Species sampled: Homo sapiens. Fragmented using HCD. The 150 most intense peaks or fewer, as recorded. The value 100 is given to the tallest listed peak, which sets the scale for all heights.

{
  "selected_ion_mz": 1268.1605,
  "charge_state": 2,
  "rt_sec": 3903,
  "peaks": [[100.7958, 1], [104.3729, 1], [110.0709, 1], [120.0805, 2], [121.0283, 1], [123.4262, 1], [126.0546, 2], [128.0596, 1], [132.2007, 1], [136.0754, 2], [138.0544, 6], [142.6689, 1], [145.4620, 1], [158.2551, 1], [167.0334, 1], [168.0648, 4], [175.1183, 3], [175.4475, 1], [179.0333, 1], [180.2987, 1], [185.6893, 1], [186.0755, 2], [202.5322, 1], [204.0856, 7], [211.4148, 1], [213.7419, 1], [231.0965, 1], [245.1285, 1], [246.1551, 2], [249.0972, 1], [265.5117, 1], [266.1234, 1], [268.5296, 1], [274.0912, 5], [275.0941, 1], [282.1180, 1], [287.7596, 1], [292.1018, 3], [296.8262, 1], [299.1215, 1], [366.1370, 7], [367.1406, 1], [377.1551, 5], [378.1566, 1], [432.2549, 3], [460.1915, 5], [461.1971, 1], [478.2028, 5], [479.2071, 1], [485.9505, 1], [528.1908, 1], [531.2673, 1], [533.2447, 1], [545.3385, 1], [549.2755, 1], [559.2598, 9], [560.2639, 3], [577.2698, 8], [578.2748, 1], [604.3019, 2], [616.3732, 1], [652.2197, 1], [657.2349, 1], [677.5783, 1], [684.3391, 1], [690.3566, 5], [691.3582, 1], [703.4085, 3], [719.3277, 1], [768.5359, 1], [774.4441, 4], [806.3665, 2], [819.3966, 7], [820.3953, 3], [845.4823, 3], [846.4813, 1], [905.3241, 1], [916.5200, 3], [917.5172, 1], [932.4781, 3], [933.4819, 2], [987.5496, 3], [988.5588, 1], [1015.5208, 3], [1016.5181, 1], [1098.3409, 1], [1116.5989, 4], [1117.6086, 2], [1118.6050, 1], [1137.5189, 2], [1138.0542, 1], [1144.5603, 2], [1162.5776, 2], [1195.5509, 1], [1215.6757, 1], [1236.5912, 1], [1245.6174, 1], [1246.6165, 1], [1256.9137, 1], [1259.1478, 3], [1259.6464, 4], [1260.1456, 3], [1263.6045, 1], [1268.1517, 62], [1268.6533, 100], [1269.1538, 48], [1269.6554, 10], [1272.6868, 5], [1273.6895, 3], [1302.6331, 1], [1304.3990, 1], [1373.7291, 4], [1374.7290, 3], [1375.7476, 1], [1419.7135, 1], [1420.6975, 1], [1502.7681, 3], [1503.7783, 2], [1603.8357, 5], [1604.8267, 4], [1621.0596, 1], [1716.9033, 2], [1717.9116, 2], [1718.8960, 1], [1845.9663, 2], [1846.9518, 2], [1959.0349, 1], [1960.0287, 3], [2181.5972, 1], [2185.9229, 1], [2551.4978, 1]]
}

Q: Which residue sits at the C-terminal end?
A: R (arginine).

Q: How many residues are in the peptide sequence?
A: It contains 25 residues.

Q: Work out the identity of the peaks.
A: 1268.6533 p++ iso1; 1268.1517 p++; 1269.1538 p++ iso2; 1269.6554 p++ iso3; 559.2598 b5-H2O; 577.2698 b5; 819.3966 b7; 460.1915 b4-H2O; 377.1551 b3; 478.2028 b4; 1603.8357 y17; 690.3566 b6; 1272.6868 y14; 1604.8267 y17 iso1; 1373.7291 y15; 1259.6464 p-H2O++ iso1; 1116.5989 y12; 774.4441 y8; 932.4781 b8; 1502.7681 y16; 703.4085 y7; 560.2639 b5-H2O iso1; 987.5496 y11; 820.3953 b7 iso1; 1273.6895 y14 iso1; 432.2549 y4; 175.1183 y1; 1374.7290 y15 iso1; 1260.1456 p-H2O++ iso2; 1015.5208 b9-H2O; 1259.1478 p-H2O++; 916.5200 y10; 845.4823 y9; 1144.5603 b10-H2O; 1716.9033 y18; 1503.7783 y16 iso1; 1117.6086 y12 iso1; 933.4819 b8 iso1; 246.1551 y2; 1717.9116 y18 iso1; 1162.5776 b10; 1845.9663 y19; 479.2071 b4 iso1; 549.2755 a5; 1016.5181 b9-H2O iso1; 231.0965 int(TE); 1215.6757 y13; 545.3385 y5; 1959.0349 y20; 988.5588 y11 iso1; 378.1566 b3 iso1; 917.5172 y10 iso1; 1245.6174 b11-H2O; 846.4813 y9 iso1; 1246.6165 b11-H2O iso1; 616.3732 y6; 578.2748 b5 iso1; 1263.6045 b11; 249.0972 b2; 461.1971 b4-H2O iso1; 691.3582 b6 iso1; 1302.6331 b12-H2O; 1419.7135 b13; 1118.6050 y12 iso2; 110.0709 imm. H; 266.1234 int(HQ)

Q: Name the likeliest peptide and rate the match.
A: [-17.0265]-QHQTVLELTETGVEAAAASAISVAR
Chance of being right: 99%
Also possible: none

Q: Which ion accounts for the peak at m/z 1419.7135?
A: What appears at m/z 1419.7135 is b13, namely the first 13 residues (QHQTVLELTETGV), charge 1+.